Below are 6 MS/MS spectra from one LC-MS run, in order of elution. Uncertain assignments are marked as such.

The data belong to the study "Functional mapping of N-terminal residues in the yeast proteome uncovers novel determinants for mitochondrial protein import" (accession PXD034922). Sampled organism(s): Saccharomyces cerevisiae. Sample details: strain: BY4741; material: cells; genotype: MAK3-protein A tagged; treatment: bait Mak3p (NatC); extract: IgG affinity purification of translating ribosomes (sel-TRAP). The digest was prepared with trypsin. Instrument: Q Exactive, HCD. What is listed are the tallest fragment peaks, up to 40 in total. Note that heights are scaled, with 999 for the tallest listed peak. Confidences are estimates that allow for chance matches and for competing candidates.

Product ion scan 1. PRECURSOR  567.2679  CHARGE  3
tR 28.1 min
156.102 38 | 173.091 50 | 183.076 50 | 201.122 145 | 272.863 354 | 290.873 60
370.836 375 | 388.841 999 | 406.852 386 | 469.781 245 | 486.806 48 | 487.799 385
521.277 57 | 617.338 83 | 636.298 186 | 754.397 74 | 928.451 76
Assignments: 173.091 is a(2), 183.076 is b(2)-18, 521.277 is y(9)(2+), 617.338 is y(5), 636.298 is y(11)(2+), 754.397 is y(6)
Shortlist:
- EADIDDLSSHSQNLR (confidence 90%)
Protein's organism: Saccharomyces cerevisiae | Stretches of unproven order: E1-I4, L7-S9, S11-R15

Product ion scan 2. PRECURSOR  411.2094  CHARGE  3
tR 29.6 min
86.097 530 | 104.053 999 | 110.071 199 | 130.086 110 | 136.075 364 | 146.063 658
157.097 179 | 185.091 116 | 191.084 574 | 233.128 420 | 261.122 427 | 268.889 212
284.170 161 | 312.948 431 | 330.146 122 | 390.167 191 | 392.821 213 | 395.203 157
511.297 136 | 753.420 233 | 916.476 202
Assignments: 86.097 is imm(L/I), 104.053 is imm(M), 110.071 is imm(H), 130.086 is y(1)-17, 136.075 is imm(Y), 157.097 is int. SP-28, 185.091 is int. SP, 191.084 is a(2), 233.128 is int. PY-28, 261.122 is int. PY, 284.170 is y(2), 390.167 is int. PYE, 395.203 is y(3)-17, 511.297 is y(4), 753.420 is y(6), 916.476 is y(7)
Shortlist:
- MSPYELVQHK (confidence 90%)
Protein's organism: Saccharomyces cerevisiae | Stretches of unproven order: M1-P3, E5-L6, V7-Q8, H9-K10

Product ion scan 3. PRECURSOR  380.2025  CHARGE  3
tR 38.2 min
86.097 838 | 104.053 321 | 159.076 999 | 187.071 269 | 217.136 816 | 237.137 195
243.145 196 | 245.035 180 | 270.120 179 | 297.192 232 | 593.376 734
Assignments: 86.097 is imm(L/I), 104.053 is imm(M), 159.076 is a(2), 187.071 is b(2), 237.137 is int. HV, 297.192 is y(5)(2+), 593.376 is y(5)
Shortlist:
- DAMIDPLHVK (confidence 60%)

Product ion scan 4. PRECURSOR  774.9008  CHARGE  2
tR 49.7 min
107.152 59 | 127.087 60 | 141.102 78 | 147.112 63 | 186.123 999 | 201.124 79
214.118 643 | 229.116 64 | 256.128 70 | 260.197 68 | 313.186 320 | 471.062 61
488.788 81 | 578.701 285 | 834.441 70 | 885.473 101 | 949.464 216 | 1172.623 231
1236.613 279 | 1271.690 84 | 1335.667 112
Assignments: 147.112 is y(1), 186.123 is a(2), 201.124 is int. SI, 214.118 is b(2), 229.116 is int. ID, 260.197 is y(2), 313.186 is b(3), 834.441 is y(7), 949.464 is y(8), 1236.613 is y(11), 1335.667 is y(12)
Shortlist:
- NVVSSIDEIM[Oxidation]QGIK (confidence 90%)
Protein's organism: Saccharomyces cerevisiae | Stretches of unproven order: N1-V2, S4-I6, E8-G12

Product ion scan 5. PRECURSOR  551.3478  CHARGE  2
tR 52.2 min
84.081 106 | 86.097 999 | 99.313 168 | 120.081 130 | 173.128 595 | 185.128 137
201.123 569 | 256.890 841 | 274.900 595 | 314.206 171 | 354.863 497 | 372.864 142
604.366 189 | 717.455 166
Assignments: 84.081 is imm(K-17), 86.097 is imm(L/I), 173.128 is a(2), 185.128 is int. LA, 201.123 is b(2), 314.206 is b(3), 604.366 is y(6), 717.455 is y(7)
Shortlist:
- SLLALGTVISK (confidence 90%)
Protein's organism: Saccharomyces cerevisiae | Stretches of unproven order: S1-L2, G6-K11

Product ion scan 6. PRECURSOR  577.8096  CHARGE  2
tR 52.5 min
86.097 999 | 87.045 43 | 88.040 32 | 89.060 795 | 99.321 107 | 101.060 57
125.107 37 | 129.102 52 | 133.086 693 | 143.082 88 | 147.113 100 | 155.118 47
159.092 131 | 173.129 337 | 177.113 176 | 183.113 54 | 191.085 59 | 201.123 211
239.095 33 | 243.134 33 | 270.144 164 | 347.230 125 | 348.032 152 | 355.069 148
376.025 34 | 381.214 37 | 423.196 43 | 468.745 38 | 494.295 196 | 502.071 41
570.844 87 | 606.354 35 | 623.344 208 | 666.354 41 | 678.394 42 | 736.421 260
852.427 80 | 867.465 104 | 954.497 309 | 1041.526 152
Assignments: 86.097 is imm(L/I), 129.102 is y(1)-18, 147.113 is y(1), 173.129 is a(2), 183.113 is b(2)-18, 201.123 is b(2), 243.134 is int. IE, 270.144 is b(3)-18, 347.230 is y(3), 468.745 is y(8)-18(2+), 494.295 is y(4), 623.344 is y(5), 736.421 is y(6), 867.465 is y(7), 954.497 is y(8), 1041.526 is y(9)
Shortlist:
- LSSMIEFSLK (confidence 99%)
Protein's organism: Saccharomyces cerevisiae | Stretches of unproven order: S8-L9